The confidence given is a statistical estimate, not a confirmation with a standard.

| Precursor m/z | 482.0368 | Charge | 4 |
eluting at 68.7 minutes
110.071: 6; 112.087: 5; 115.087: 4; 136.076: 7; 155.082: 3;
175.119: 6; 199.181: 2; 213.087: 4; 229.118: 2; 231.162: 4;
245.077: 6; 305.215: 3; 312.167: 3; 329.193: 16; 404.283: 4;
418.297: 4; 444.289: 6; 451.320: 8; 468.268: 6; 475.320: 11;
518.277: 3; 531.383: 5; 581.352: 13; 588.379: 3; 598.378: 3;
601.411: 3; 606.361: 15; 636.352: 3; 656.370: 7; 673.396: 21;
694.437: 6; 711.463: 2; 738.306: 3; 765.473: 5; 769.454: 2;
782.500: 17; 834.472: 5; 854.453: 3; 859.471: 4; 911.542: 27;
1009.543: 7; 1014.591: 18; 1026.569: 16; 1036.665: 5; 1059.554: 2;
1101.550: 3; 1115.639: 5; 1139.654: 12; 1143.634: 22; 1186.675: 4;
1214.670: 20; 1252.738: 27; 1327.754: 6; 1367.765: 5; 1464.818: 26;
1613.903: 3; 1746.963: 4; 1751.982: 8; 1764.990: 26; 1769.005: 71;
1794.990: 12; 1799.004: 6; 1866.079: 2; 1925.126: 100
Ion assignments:
175.119,y(1) +R
329.193,y(3) +PG
598.378,y(5) +LR
711.463,y(6) +L
782.500,y(7) +A
911.542,y(8) +E
1026.569,y(9) +D
1139.654,y(10) +I
1252.738,y(11) +L
1367.765,y(12) +D
1464.818,y(13) +P
231.162,b(1)++ +(tmtpro)-R
673.396,b(3) +PD
1014.591,b(6) +LID
1143.634,b(7) +E
1214.670,b(8) +A
1327.754,b(9) +L
312.167,y(3)-NH3
468.268,y(4)-NH3
581.352,y(5)-NH3
694.437,y(6)-NH3
765.473,y(7)-NH3
1009.543,y(9)-NH3
656.370,b(3)-NH3
769.454,b(4)-NH3
1115.639,a(7)
1186.675,a(8)
1925.126,p
155.082,internal PG
213.087,internal PD
229.118,internal DL
245.077,internal DE
112.087,imm R-NH3
305.215,whole tag
Best match: (tmtpro)-RPDLIDEALLRPGR
P(correct): 0.99
Elemental formula: C78[13C]7H146N24[15N]2O24
Monoisotopic mass: 1924.1179 Da
Explained intensity: 64%

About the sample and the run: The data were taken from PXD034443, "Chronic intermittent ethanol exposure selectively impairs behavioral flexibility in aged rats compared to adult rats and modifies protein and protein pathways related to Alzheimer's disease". Sample organism: Rattus norvegicus. Sample conditions: material: hippocampus; time: young adult (8 weeks old at start); tmt mix: ethanol gavage and water gavage rats; fraction: 3. Proteolytic enzyme: trypsin. Which instrument? Q Exactive HF.